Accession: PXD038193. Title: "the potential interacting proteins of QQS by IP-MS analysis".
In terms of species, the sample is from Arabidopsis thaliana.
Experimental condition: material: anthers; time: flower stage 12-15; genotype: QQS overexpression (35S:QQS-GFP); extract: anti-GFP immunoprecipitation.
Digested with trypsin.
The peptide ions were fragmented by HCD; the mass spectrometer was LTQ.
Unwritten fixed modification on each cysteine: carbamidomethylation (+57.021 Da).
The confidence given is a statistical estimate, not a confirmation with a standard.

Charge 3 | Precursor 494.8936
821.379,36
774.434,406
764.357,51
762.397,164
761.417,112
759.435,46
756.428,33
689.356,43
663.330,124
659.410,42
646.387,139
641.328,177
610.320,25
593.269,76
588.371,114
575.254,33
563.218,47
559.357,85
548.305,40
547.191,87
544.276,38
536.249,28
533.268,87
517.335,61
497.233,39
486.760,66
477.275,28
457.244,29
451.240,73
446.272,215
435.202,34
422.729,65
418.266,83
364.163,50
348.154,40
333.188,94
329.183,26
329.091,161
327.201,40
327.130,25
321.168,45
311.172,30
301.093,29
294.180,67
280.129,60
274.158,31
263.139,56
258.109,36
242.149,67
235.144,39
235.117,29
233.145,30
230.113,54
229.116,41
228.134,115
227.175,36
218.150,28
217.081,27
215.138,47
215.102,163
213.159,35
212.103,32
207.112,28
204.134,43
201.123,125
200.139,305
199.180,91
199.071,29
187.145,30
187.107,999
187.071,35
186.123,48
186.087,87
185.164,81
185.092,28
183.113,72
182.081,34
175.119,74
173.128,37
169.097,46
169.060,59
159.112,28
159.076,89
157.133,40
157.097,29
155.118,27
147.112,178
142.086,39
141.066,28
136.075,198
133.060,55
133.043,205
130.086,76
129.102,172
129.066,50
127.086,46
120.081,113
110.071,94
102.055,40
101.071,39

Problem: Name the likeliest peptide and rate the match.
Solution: {"YNGNNVDLGTACGK": 0.99}

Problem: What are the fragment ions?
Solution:
* 187.107 = y2-NH3
* 133.043 = immonium C(cam)
* 136.075 = immonium Y
* 147.112 = y1
* 129.102 = y1-H2O
* 593.269 = y6
* 130.086 = y1-NH3
* 230.113 = GTA internal
* 364.163 = y3
* 186.123 = y2-H2O
* 563.218 = b5
* 204.134 = y2
* 821.379 = y8
* 435.202 = y4
* 575.254 = y6-H2O
* 212.103 = GTA-H2O internal
* 536.249 = y5

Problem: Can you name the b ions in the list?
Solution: b5.

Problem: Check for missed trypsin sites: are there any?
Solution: None present.